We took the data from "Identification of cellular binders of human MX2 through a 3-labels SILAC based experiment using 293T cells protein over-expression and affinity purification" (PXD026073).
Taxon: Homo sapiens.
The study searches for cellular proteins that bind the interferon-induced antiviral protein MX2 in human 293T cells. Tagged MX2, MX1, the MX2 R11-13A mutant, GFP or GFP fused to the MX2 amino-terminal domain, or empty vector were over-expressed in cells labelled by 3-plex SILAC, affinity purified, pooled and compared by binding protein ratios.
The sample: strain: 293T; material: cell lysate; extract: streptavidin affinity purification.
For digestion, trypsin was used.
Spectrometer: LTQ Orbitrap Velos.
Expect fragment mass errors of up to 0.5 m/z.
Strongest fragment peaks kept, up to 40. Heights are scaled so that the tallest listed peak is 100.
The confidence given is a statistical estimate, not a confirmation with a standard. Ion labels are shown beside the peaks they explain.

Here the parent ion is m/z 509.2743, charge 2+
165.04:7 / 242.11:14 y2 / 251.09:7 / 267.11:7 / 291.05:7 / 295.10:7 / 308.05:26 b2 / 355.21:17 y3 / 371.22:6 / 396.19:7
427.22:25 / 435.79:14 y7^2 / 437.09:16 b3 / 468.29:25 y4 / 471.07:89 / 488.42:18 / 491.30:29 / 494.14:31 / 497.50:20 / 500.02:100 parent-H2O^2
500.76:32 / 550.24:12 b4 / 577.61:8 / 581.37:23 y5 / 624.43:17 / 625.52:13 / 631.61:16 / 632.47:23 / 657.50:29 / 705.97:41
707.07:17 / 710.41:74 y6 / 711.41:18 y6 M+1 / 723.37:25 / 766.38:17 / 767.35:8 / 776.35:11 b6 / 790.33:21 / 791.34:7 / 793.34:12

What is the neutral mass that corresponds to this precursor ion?
1016.534 Da, obtained as 2 × (m/z − 1.00728).

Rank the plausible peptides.
1. FC[+57.0215]ELLIGR[+10.0083] (prob. 99%)

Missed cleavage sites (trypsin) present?
No missed cleavages.